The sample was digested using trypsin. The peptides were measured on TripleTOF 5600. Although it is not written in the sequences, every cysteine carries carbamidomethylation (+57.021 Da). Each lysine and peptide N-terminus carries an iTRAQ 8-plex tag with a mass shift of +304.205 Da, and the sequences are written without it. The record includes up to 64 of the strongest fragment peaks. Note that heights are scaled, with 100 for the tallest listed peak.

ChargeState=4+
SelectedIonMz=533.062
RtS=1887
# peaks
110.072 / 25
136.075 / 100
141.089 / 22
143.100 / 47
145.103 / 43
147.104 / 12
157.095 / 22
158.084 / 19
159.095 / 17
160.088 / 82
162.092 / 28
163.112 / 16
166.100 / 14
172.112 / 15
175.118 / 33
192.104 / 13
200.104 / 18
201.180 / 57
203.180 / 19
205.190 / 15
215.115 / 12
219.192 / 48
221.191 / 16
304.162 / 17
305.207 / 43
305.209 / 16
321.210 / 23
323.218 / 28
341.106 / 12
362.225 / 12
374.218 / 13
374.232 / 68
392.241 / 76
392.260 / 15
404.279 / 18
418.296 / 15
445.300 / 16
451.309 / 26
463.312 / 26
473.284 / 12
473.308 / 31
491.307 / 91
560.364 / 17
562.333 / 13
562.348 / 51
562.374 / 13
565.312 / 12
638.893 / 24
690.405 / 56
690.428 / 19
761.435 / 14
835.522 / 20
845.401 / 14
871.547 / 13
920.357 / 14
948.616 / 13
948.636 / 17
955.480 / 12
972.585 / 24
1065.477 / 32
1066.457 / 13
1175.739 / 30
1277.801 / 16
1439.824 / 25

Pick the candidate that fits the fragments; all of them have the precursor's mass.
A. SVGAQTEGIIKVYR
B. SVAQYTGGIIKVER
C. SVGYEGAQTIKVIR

Candidate B. For the b and y ions, the match counts are 3 for A, 11 for B and 3 for C.

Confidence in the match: 90%
Fragment ions:
  175.118 y1
  304.162 y2
  835.522 y4
  948.616 y5
  1175.739 y8
  638.893 y9(2+)
  1439.824 y10
  392.241 b1
  491.307 b2
  562.348 b3
  690.405 b4
  473.308 b2-H2O
  463.312 a2
  136.075 imm. Y
  305.209 cleaved tag